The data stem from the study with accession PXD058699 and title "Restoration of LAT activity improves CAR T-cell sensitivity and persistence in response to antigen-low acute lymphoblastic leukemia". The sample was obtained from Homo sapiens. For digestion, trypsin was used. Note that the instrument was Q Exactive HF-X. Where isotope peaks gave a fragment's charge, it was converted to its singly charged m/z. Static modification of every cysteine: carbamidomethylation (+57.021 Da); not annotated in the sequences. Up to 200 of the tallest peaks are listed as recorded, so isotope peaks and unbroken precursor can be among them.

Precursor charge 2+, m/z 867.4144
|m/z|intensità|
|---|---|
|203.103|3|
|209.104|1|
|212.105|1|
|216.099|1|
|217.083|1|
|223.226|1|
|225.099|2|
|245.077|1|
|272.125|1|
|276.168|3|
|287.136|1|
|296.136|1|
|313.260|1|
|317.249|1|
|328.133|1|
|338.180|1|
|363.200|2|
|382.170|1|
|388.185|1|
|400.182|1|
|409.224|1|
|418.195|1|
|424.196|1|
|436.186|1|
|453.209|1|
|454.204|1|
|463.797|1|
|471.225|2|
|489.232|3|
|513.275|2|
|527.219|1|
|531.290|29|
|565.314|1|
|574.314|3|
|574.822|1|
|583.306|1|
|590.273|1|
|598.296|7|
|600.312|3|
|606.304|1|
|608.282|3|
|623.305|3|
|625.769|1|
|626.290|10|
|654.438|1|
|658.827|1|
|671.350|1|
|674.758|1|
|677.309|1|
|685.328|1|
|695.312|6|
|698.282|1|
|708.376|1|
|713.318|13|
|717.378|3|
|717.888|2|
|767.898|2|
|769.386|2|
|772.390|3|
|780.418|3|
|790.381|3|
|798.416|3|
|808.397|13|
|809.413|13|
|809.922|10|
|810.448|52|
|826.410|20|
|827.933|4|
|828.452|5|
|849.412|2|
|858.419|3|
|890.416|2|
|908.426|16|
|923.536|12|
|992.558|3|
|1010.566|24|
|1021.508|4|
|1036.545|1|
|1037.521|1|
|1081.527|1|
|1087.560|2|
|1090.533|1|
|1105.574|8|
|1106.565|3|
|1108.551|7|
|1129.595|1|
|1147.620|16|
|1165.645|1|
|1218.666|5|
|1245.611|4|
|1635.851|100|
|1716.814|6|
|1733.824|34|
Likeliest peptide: TTSQAHSLPLS[+79.9663]PASTR
Assignment confidence: almost certain, 99%
Other contenders: none
PTMs: phosphorylation on S11 | Matched intensity: 64% | Bond coverage: 10 of 15 | From protein: Nuclear factor NF-kappa-B p105 subunit (NFKB1, P19838) | Species: Homo sapiens | Neutral mass: 1732.814 Da | Stretches of unproven order: S3-Q4, P9-L10, P12-A13, T15-R16
Annotation: b2 at 203.103, int. AH at 209.104, int. SQ at 216.099, int. HS at 225.099, b3-H2O at 272.125, y2 at 276.168, int. SQA at 287.136, int. AHS at 296.136, int. HSL at 338.180, y3 at 363.200, int. TSQA at 388.185, b4-H2O at 400.182, int. AHSL at 409.224, b4 at 418.195, int. SQAH at 424.196, b5-H2O at 471.225, b5 at 489.232, y5-H2O at 513.275, y5 at 531.290, y11-H3PO4++ at 574.314, a6 at 598.296, y6-H3PO4 at 600.312, b6-H2O at 608.282, y11++ at 623.305, b6 at 626.290, y12++ at 658.827, a7 at 685.328, b7-H2O at 695.312, y6 at 698.282, b7 at 713.318, y14-H3PO4++ at 717.378, y15-H3PO4++ at 767.898, a8 at 798.416, b8-H2O at 808.397, y8-H3PO4 at 810.448, b8 at 826.410, parent-H2O++ at 858.419, y8-H2O at 890.416, y8 at 908.426, y9-H3PO4 at 923.536, y10-H3PO4 at 1010.566, y9 at 1021.508, b10 at 1036.545, y10-H2O at 1090.533, b11-H3PO4 at 1105.574, y10 at 1108.551, y11-H3PO4 at 1147.620, y12-H3PO4 at 1218.666, y11 at 1245.611, parent at 1733.824